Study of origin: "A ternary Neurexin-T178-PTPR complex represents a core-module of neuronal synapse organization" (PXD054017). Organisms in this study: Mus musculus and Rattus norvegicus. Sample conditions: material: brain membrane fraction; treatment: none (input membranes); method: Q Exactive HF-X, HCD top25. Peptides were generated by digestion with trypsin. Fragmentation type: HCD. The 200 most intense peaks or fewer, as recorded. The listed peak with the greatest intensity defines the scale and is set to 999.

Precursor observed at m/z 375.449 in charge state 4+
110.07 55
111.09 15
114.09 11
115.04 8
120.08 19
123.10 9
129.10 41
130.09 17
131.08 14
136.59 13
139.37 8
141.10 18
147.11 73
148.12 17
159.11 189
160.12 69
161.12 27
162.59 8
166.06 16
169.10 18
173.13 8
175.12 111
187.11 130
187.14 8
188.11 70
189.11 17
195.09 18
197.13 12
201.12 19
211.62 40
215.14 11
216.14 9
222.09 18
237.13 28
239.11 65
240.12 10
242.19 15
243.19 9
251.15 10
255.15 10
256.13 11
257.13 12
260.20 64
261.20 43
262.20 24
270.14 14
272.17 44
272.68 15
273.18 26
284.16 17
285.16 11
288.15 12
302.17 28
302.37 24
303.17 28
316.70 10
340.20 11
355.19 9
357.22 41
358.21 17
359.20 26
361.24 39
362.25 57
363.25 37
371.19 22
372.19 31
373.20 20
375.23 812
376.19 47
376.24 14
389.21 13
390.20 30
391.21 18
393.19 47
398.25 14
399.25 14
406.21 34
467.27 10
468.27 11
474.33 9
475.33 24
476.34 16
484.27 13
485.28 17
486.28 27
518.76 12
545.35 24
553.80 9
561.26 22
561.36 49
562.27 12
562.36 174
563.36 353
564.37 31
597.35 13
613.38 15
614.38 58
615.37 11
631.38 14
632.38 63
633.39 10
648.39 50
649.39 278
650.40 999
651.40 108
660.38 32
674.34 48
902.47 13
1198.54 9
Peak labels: [(175.12, "y1"), (239.11, "b2"), (110.07, "H immonium"), (674.34, "y6"), (393.19, "b4"), (272.17, "y2"), (406.21, "y7^2+"), (359.20, "y3"), (371.19, "parent-NH3^4+"), (561.26, "y5"), (136.59, "y2^2+"), (562.27, "y5 iso1"), (240.12, "b2 iso1"), (255.15, "y2-NH3"), (553.80, "y10^2+")]
Candidates:
* THPGPVVHLSDSPR [probable]
PTMs: none | Monoisotopic mass: 1497.7688 Da | Bond coverage: 8 of 13 | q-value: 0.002 | Residues whose order the peaks leave open: T1-H2, P3-G4, P5-V7, S10-D11